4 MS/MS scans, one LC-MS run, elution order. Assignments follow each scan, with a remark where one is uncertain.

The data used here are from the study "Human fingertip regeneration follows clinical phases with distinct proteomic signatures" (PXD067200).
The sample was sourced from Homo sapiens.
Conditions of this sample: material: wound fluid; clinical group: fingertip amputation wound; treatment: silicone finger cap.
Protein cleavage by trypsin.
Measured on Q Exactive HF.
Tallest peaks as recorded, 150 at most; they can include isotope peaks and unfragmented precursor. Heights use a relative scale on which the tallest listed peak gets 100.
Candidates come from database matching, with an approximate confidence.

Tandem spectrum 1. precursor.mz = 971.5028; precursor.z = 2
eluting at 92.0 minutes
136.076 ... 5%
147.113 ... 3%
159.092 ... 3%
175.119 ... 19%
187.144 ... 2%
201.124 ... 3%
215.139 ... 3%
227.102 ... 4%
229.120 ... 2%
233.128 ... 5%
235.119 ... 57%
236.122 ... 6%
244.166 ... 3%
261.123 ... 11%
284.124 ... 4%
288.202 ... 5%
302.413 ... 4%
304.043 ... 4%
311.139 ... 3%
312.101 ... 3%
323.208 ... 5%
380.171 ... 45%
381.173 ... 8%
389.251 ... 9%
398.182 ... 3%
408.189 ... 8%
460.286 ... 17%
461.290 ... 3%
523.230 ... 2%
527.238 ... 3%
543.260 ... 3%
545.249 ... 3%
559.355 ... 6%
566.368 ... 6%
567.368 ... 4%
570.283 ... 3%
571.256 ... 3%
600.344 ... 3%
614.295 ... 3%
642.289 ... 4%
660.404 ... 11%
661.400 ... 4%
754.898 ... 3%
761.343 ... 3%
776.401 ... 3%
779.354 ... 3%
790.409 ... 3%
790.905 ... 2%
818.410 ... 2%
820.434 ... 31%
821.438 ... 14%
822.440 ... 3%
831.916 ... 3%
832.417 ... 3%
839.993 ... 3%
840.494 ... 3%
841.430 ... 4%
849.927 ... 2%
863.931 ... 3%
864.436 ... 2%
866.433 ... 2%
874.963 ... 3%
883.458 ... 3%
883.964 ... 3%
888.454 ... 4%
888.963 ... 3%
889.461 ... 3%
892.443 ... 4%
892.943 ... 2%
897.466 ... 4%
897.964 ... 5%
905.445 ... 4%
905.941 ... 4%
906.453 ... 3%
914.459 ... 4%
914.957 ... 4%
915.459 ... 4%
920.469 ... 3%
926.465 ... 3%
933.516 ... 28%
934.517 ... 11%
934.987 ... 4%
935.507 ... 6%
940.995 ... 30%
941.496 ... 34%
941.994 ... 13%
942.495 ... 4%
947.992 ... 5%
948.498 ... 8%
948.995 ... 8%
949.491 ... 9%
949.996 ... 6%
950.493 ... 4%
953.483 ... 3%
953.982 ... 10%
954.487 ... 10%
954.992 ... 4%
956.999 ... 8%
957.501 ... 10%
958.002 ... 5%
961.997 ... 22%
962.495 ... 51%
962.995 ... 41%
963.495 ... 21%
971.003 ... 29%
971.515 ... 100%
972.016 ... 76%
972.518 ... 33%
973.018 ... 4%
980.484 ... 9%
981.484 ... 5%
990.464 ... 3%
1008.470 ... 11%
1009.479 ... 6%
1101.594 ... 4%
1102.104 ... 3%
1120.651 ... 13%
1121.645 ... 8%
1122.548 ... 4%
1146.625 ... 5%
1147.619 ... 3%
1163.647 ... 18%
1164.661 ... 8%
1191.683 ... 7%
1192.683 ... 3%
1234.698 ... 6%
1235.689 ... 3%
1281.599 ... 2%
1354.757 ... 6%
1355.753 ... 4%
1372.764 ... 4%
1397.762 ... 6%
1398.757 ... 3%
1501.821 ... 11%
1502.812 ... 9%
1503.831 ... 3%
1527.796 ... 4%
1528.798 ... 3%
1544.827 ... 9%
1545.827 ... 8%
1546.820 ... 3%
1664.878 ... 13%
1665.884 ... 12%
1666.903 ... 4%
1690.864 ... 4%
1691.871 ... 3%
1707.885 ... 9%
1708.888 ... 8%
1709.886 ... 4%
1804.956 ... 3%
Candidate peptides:
- HPYFYAPELLFFAK[+43.0058]R | fair
Marked peaks: 136.076 = Y immonium | 175.119 = y1 | 235.119 = b2 | 236.122 = b2 iso1 | 380.171 = b3-H2O | 381.173 = b3-H2O iso1 | 398.182 = b3 | 408.189 = int(PYF) | 527.238 = b4-H2O | 545.249 = b4 | 571.256 = int(PYFY) | 600.344 = int(PELLF) | 642.289 = int(PYFYA) | 761.343 = b6-H2O | 779.354 = b6 | 962.495 = precursor-H2O++ | 962.995 = precursor-H2O++ iso1 | 963.495 = precursor-H2O++ iso2 | 1146.625 = y9-NH3 | 1147.619 = y9-NH3 iso1 | 1163.647 = y9 | 1234.698 = y10 | 1397.762 = y11 | 1398.757 = y11 iso1 | 1527.796 = y12-NH3 | 1528.798 = y12-NH3 iso1 | 1544.827 = y12 | 1545.827 = y12 iso1 | 1546.820 = y12 iso2 | 1690.864 = y13-NH3 | 1691.871 = y13-NH3 iso1 | 1707.885 = y13 | 1708.888 = y13 iso1 | 1709.886 = y13 iso2 | 1804.956 = y14

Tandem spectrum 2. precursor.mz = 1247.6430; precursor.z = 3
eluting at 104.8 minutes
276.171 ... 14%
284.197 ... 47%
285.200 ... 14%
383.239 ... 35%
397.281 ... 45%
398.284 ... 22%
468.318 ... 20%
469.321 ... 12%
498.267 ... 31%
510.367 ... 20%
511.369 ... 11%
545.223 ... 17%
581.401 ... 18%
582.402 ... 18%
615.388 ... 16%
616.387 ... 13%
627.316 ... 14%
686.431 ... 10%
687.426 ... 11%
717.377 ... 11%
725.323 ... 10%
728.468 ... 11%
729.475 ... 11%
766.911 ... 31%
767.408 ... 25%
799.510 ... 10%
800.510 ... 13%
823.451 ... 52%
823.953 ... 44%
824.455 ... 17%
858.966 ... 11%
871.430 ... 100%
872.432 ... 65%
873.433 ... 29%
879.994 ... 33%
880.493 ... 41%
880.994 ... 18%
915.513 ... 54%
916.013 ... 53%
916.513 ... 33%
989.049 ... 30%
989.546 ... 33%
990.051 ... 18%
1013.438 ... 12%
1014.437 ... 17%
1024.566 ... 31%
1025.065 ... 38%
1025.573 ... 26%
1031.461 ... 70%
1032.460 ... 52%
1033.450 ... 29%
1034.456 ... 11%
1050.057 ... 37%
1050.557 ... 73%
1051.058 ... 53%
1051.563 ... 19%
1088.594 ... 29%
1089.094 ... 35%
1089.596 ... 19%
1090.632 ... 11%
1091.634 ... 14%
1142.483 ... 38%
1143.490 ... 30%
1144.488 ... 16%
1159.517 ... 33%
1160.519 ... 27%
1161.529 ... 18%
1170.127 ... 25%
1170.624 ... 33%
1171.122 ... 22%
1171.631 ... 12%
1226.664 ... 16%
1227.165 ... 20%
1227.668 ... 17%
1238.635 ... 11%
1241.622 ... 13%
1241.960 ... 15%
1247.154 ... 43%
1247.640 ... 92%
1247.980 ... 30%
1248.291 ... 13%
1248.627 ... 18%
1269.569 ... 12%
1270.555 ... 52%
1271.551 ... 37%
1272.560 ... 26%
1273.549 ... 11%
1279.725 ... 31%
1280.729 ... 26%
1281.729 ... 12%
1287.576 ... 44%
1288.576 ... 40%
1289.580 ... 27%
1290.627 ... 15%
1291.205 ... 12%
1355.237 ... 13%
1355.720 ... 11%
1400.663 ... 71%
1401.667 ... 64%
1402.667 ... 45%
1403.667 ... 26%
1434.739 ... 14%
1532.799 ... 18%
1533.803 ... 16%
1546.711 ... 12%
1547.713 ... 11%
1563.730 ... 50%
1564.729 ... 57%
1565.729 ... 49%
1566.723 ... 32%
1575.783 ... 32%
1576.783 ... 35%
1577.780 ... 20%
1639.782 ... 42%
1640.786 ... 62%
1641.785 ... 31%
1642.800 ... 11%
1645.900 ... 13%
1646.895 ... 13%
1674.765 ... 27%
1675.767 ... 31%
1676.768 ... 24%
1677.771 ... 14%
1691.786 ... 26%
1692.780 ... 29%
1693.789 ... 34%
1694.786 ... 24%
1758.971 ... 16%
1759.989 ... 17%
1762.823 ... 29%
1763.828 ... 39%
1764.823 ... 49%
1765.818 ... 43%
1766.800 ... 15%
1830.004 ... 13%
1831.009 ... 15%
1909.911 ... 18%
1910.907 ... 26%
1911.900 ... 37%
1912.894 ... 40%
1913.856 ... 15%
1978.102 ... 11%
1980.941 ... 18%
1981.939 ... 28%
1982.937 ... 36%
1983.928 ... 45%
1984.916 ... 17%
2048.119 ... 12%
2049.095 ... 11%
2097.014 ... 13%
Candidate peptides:
- FKDLGEENFK[+43.0058]ALVLIAFAQYLQQC[+57.0215]PFEDHVK | good
Bond coverage: 13 of 30
Taxon: Homo sapiens
Order not shown by the fragments: F1-K2, D3-I15, A16-F17, P25-F26, H29-K31
Marked peaks: 276.171 = b2 | 284.197 = int(ALV) | 285.200 = int(ALV) iso1 | 383.239 = y3 | 397.281 = int(ALVL) | 398.284 = int(ALVL) iso1 | 498.267 = y4 | 627.316 = y5 | 725.323 = int(PFEDHV) | 871.430 = y7 | 872.432 = y7 iso1 | 873.433 = y7 iso2 | 1014.437 = y8-NH3 | 1031.461 = y8 | 1032.460 = y8 iso1 | 1142.483 = y9-NH3 | 1143.490 = y9-NH3 iso1 | 1144.488 = y9-NH3 iso2 | 1159.517 = y9 | 1160.519 = y9 iso1 | 1161.529 = y9 iso2 | 1269.569 = y10-H2O | 1270.555 = y10-NH3 | 1271.551 = y10-NH3 iso1 | 1272.560 = y10-NH3 iso2 | 1287.576 = y10 | 1288.576 = y10 iso1 | 1289.580 = y10 iso2 | 1355.720 = b23++ | 1400.663 = y11 | 1401.667 = y11 iso1 | 1402.667 = y11 iso2 | 1403.667 = y11 iso3 | 1546.711 = y12-NH3 | 1547.713 = y12-NH3 iso1 | 1563.730 = y12 | 1564.729 = y12 iso1 | 1565.729 = y12 iso2 | 1566.723 = y12 iso3 | 1674.765 = y13-NH3 | 1675.767 = y13-NH3 iso1 | 1676.768 = y13-NH3 iso2 | 1677.771 = y13-NH3 iso3 | 1691.786 = y13 | 1692.780 = y13 iso1 | 1693.789 = y13 iso2 | 1694.786 = y13 iso3 | 1762.823 = y14 | 1763.828 = y14 iso1 | 1764.823 = y14 iso2 | 1765.818 = y14 iso3 | 1980.941 = y16 | 1981.939 = y16 iso1 | 1982.937 = y16 iso2 | 1983.928 = y16 iso3

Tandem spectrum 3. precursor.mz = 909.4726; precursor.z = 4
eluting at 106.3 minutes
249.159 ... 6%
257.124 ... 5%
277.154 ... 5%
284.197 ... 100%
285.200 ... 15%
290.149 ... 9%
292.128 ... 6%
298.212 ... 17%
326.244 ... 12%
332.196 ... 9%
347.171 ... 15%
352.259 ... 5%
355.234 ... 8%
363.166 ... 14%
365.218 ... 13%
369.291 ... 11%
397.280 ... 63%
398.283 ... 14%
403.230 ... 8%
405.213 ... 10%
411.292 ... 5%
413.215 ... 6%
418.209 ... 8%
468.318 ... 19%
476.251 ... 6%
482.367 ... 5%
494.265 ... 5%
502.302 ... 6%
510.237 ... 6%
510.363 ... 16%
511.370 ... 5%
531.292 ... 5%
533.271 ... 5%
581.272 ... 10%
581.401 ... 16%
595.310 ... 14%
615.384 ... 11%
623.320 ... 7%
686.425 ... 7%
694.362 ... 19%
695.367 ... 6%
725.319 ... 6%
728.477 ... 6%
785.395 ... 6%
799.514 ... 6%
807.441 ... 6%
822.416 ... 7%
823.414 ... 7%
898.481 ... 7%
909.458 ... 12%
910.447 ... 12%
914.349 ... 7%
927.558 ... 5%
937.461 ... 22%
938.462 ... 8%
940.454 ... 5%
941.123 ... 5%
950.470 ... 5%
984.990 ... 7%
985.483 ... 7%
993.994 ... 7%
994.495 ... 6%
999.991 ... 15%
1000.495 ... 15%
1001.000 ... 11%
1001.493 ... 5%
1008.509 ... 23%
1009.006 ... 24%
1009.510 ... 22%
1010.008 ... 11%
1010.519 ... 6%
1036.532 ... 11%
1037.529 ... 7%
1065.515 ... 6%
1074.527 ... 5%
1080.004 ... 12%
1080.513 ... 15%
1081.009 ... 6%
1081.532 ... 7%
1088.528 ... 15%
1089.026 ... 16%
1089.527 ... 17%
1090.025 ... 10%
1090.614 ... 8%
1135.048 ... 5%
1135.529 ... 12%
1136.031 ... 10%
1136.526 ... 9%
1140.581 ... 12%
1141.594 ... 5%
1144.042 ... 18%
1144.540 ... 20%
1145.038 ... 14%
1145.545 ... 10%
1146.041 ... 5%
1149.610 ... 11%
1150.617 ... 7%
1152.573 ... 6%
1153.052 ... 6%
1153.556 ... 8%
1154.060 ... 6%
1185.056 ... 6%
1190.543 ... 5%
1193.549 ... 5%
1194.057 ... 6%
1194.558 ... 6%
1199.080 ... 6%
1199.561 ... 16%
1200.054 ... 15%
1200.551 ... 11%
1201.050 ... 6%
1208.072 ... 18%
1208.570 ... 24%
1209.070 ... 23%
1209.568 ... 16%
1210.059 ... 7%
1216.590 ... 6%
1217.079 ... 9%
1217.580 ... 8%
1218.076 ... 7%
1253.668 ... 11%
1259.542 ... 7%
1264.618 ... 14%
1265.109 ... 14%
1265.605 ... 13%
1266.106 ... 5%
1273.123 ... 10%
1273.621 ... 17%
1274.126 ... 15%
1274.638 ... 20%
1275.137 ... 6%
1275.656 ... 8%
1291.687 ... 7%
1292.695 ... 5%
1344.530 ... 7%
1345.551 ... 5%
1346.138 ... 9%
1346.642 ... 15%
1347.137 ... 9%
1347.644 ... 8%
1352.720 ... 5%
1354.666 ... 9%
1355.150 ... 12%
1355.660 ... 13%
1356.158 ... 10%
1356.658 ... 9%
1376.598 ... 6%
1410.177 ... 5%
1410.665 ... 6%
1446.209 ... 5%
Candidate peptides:
- ALVLIAFAQYLQQC[+57.0215]PFE[+14.0157]DHVKLVNEVTEFAK | tentative
- ALVLIAFAQYLQQC[+57.0215]PFED[+14.0157]HVKLVNEVTEFAK | speculative
- ALVLIAFAQYLQQC[+57.0215]PFEDHVK[+14.0157]LVNEVTEFAK | speculative
Taxon: Homo sapiens
Marked peaks (best match): 249.159 = int(YL-CO) | 257.124 = int(QQ) | 277.154 = int(YL) | 284.197 = b3 | 285.200 = b3 iso1 | 290.149 = int(AFA) | 292.128 = int(QY) | 298.212 = int(LIA) | 326.244 = int(LVL) | 332.196 = int(IAF) | 347.171 = int(FAQ) | 363.166 = int(AQY) | 365.218 = y3 | 397.280 = b4 | 398.283 = b4 iso1 | 403.230 = int(IAFA) | 405.213 = int(QYL) | 418.209 = int(AFAQ) | 476.251 = y4-H2O | 482.367 = a5 | 494.265 = y4 | 510.237 = int(FAQY) | 510.363 = b5 | 511.370 = b5 iso1 | 533.271 = int(QYLQ) | 581.401 = b6 | 595.310 = y5 | 728.477 = b7 | 799.514 = b8 | 823.414 = y7 | 927.558 = b9 | 937.461 = y8 | 938.462 = y8 iso1 | 999.991 = y17-NH3++ | 1000.495 = y17-NH3++ iso1 | 1001.000 = y17-NH3++ iso2 | 1001.493 = y17-NH3++ iso3 | 1008.509 = y17++ | 1009.006 = y17++ iso1 | 1009.510 = y17++ iso2 | 1010.008 = y17++ iso3 | 1036.532 = y9 | 1037.529 = y9 iso1 | 1080.004 = y18-NH3++ | 1080.513 = y18-NH3++ iso1 | 1081.009 = y18-NH3++ iso2 | 1088.528 = y18++ | 1089.026 = y18++ iso1 | 1089.527 = y18++ iso2 | 1090.025 = y18++ iso3 | 1090.614 = b10 | 1144.042 = y19-NH3++ | 1144.540 = y19-NH3++ iso1 | 1145.038 = y19-NH3++ iso2 | 1145.545 = y19-NH3++ iso3 | 1149.610 = y10 | 1150.617 = y10 iso1 | 1152.573 = y19++ | 1208.072 = y20-NH3++ | 1208.570 = y20-NH3++ iso1 | 1209.070 = y20-NH3++ iso2 | 1209.568 = y20-NH3++ iso3 | 1216.590 = y20++ | 1264.618 = y21-NH3++ | 1265.109 = y21-NH3++ iso1 | 1265.605 = y21-NH3++ iso2 | 1266.106 = y21-NH3++ iso3 | 1273.123 = y21++ | 1273.621 = y21++ iso1 | 1274.126 = y21++ iso2 | 1274.638 = y21++ iso3 | 1291.687 = b22-NH3++ | 1346.138 = y22-NH3++ | 1346.642 = y22-NH3++ iso1 | 1347.137 = y22-NH3++ iso2 | 1347.644 = y22-NH3++ iso3 | 1354.666 = y22++ | 1410.177 = y23-NH3++

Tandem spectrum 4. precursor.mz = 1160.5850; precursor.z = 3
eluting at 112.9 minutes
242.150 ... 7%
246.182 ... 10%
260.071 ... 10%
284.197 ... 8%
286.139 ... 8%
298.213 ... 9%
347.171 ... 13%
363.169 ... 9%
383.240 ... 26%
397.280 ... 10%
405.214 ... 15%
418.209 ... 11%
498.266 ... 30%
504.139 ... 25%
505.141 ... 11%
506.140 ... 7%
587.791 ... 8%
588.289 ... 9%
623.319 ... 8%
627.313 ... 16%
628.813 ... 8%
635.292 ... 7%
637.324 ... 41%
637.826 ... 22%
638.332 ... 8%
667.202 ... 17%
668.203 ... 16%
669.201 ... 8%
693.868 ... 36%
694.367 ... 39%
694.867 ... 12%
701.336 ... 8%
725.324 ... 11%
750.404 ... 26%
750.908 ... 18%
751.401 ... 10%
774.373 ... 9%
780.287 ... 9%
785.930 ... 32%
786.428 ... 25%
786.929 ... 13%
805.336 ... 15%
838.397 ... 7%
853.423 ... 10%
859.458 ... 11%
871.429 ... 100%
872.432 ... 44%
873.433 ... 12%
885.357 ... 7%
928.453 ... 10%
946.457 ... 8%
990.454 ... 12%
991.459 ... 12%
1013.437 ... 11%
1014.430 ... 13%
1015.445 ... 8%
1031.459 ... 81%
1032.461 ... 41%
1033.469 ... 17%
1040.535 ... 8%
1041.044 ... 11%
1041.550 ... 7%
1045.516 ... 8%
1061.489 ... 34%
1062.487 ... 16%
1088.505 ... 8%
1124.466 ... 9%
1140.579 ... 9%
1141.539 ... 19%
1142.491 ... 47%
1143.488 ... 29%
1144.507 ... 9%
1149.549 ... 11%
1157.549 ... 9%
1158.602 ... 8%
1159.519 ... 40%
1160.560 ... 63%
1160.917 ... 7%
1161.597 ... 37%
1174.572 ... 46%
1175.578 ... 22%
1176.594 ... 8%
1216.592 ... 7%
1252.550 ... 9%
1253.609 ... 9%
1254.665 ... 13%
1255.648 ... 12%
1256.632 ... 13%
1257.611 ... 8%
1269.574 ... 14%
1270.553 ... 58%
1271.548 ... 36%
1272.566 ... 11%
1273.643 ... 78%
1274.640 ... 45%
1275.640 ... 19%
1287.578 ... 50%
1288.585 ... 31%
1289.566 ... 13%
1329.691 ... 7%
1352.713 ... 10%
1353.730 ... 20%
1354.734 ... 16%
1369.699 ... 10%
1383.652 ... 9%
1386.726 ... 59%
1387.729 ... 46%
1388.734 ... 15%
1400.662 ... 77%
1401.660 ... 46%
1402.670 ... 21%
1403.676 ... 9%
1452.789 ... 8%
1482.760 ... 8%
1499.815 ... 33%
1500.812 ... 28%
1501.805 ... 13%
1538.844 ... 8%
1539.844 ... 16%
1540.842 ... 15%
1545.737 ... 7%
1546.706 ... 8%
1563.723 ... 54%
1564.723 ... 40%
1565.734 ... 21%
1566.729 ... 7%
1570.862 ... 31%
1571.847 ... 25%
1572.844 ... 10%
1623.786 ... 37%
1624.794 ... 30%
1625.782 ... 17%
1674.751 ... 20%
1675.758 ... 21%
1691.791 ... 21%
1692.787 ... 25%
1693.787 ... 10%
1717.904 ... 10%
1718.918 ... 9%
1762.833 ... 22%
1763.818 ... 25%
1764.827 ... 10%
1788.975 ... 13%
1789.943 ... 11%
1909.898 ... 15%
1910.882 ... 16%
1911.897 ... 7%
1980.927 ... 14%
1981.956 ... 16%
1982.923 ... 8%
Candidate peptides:
- DLGEENFK[+57.0215]ALVLIAFAQYLQQC[+57.0215]PFEDHVK | good
Bond coverage: 21 of 28
Taxon: Homo sapiens
Order not shown by the fragments: D1-G3, E4-F7, V28-K29
Marked peaks: 242.150 = int(LQ) | 246.182 = y2 | 284.197 = int(ALV) | 286.139 = b3 | 298.213 = int(LIA) | 347.171 = int(FAQ) | 363.169 = int(AQY) | 383.240 = y3 | 397.280 = int(ALVL) | 405.214 = int(QYL) | 418.209 = int(AFAQ) | 498.266 = y4 | 587.791 = b10++ | 588.289 = b10++ iso1 | 627.313 = y5 | 628.813 = b11-NH3++ | 635.292 = y10-H2O++ | 637.324 = b11++ | 637.826 = b11++ iso1 | 638.332 = b11++ iso2 | 693.868 = b12++ | 694.367 = b12++ iso1 | 694.867 = b12++ iso2 | 725.324 = int(PFEDHV) | 750.404 = b13++ | 750.908 = b13++ iso1 | 774.373 = y6 | 785.930 = b14++ | 786.428 = b14++ iso1 | 786.929 = b14++ iso2 | 805.336 = b7 | 853.423 = y7-H2O | 859.458 = b15++ | 871.429 = y7 | 872.432 = y7 iso1 | 873.433 = y7 iso2 | 990.454 = b8 | 991.459 = b8 iso1 | 1014.430 = y8-NH3 | 1031.459 = y8 | 1032.461 = y8 iso1 | 1033.469 = y8 iso2 | 1040.535 = b18++ | 1041.044 = b18++ iso1 | 1041.550 = b18++ iso2 | 1061.489 = b9 | 1062.487 = b9 iso1 | 1142.491 = y9-NH3 | 1143.488 = y9-NH3 iso1 | 1157.549 = b10-NH3 | 1174.572 = b10 | 1175.578 = b10 iso1 | 1269.574 = y10-H2O | 1270.553 = y10-NH3 | 1271.548 = y10-NH3 iso1 | 1273.643 = b11 | 1274.640 = b11 iso1 | 1275.640 = b11 iso2 | 1287.578 = y10 | 1288.585 = y10 iso1 | 1329.691 = y22-NH3++ | 1369.699 = b12-NH3 | 1383.652 = y11-NH3 | 1386.726 = b12 | 1387.729 = b12 iso1 | 1388.734 = b12 iso2 | 1400.662 = y11 | 1401.660 = y11 iso1 | 1402.670 = y11 iso2 | 1403.676 = y11 iso3 | 1499.815 = b13 | 1500.812 = b13 iso1 | 1501.805 = b13 iso2 | 1546.706 = y12-NH3 | 1563.723 = y12 | 1564.723 = y12 iso1 | 1565.734 = y12 iso2 | 1566.729 = y12 iso3 | 1570.862 = b14 | 1674.751 = y13-NH3 | 1675.758 = y13-NH3 iso1 | 1691.791 = y13 | 1692.787 = y13 iso1 | 1693.787 = y13 iso2 | 1717.904 = b15 | 1718.918 = b15 iso1 | 1762.833 = y14 | 1909.898 = y15 | 1980.927 = y16